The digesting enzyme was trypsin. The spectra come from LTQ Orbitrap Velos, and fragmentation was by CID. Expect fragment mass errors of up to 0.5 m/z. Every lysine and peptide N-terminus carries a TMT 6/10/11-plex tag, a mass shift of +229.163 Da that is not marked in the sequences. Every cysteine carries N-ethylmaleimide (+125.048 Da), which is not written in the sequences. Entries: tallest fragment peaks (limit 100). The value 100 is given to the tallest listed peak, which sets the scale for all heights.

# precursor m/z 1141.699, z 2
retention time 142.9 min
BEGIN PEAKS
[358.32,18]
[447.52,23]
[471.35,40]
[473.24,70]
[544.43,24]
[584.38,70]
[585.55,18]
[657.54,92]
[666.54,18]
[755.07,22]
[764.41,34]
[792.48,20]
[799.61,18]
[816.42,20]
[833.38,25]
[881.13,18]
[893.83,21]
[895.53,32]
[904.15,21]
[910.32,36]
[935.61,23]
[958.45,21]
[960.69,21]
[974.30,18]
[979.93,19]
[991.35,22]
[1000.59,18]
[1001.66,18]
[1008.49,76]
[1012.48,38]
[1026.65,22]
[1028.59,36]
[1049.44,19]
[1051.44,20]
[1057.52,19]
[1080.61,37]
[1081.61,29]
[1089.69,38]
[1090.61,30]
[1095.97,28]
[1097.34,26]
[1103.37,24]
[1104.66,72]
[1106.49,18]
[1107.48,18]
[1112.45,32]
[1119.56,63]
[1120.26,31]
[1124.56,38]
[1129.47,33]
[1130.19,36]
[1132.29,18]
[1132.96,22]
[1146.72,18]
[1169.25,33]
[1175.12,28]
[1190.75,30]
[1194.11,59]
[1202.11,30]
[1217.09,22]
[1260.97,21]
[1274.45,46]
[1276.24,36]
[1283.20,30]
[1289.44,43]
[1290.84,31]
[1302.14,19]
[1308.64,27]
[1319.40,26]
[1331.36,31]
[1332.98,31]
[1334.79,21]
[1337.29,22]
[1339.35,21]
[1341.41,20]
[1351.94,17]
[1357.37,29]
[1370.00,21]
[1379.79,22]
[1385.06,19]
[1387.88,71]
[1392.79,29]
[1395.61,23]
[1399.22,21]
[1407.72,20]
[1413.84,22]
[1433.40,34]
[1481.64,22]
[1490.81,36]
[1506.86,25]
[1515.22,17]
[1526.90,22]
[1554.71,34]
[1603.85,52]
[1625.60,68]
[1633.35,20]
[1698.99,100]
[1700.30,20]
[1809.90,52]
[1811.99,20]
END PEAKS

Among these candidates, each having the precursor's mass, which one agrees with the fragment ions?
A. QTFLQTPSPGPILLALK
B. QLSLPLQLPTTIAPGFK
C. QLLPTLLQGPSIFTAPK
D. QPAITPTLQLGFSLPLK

Candidate C: QLLPTLLQGPSIFTAPK. Totals of matched b and y ions: 3 for A, 5 for B, 18 for C and 3 for D.

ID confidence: 0.99
Marked peaks: y14 at 1698.99; b7 at 1008.49; y11 at 1387.88; y2 at 473.24; b3 at 584.38; b15 at 1809.90; y10 at 1274.45; b2 at 471.35; y8 at 1089.69; b12 at 1490.81; b5-H2O at 764.41; b6 at 895.53; b10 at 1290.84; y8 isotope at 1090.61; y3 at 544.43; precursor-H2O²⁺ at 1132.96; y5 at 792.48; y15 at 1811.99; b3 isotope at 585.55; b1 or y1-H2O at 358.32; y9 at 1146.72